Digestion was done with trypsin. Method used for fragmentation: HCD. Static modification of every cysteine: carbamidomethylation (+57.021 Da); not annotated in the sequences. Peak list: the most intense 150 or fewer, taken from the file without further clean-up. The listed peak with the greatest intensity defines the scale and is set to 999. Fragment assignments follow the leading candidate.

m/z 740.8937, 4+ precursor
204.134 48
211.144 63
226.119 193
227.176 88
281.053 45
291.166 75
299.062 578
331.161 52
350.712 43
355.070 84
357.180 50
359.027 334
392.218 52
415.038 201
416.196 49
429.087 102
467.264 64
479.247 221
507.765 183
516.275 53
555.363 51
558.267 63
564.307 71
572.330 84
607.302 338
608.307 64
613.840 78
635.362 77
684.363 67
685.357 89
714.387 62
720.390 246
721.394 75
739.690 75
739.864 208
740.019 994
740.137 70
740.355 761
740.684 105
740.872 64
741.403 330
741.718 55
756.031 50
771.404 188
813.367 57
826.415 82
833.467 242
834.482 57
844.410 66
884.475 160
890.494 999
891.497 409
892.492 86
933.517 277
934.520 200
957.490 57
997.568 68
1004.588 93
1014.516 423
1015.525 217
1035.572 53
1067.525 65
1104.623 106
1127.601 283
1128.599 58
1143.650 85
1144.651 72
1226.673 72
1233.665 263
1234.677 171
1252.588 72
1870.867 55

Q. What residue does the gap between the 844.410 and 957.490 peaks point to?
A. The gap amounts to 113.080; the matching residue is leucine or isoleucine (L/I) at residue mass 113.084.

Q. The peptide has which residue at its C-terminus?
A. K = lysine.

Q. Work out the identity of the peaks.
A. 204.13 -> y2 +GK | 291.17 -> y3 +S | 392.22 -> y4 +T | 479.25 -> y5 +S | 607.30 -> y6 +Q | 720.39 -> y7 +L | 833.47 -> y8 +L | 890.49 -> y9 +G | 1104.62 -> y11 +TI | 1233.67 -> y12 +E | 331.16 -> b3 +(carb)-SLS | 516.28 -> b5 +GK | 844.41 -> b9 | 957.49 -> b10 +L | 1014.52 -> b11 +G | 507.77 -> b11^2 | 1127.60 -> b12 +I | 564.31 -> b12^2 | 1226.67 -> b13 +V | 613.84 -> b13^2 | 714.39 -> b15^2 +SN | 771.40 -> b16^2 +N | 226.12 -> b2-H2O | 826.42 -> b9-H2O | 227.18 -> internal-LL | 608.31 -> y6 isotope | 721.39 -> y7 isotope | 891.50 -> y9 isotope | 1015.53 -> b11 isotope | 1128.60 -> b12 isotope | 1234.68 -> y12 isotope

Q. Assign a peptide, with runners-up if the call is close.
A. (carb)-SLSGKPSGSLGIVSNNSVETIGLLQSTSGK (99%)

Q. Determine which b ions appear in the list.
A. b3, b5, b9, b10, b11, b12, b13, b15 and b16.